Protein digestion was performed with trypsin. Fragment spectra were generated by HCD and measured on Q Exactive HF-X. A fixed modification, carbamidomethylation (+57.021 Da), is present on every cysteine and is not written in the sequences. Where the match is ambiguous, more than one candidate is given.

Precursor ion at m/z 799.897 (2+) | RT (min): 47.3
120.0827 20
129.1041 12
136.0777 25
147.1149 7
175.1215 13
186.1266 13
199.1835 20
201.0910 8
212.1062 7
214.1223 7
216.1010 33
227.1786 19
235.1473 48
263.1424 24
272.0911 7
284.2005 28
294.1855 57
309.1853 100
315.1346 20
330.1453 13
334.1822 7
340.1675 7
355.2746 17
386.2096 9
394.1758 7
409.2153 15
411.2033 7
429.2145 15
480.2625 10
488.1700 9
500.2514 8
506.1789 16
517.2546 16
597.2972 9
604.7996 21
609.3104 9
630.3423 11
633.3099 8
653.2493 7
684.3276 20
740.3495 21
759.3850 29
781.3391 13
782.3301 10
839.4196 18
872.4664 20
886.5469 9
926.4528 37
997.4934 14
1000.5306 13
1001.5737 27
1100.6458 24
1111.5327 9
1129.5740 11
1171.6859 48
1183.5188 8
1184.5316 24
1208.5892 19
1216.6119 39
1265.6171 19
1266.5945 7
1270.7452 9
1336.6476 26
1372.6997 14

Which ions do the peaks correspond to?
mz,ion
175.1215,y1 +R
480.2625,y4 +FGT
609.3104,y5 +E
740.3495,y6 +M
839.4196,y7 +V
926.4528,y8 +S
997.4934,y9 +A
1111.5327,y10 +N
1208.5892,y11 +P
604.7996,y11++
1265.6171,y12 +G
633.3099,y12++
1336.6476,y13 +A
263.1424,b2 +YV
334.1822,b3 +A
1266.5945,b12
411.2033,y7-H2O++
235.1473,a2
340.1675,internal AGPN
120.0827,F immonium
136.0777,Y immonium

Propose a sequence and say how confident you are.
YVAGPNASVMEFGTR (0.99)
Probably mixed in: LLGVSEQIEINNNR, charge 2, m/z 799.94; its peaks: b2 227.1786, b3 284.2005, y4 517.2546, y5 630.3423, y6 759.3850, y7 872.4664, y8 1000.5306, y9 1129.5740, y10 1216.6119, y12 1372.6997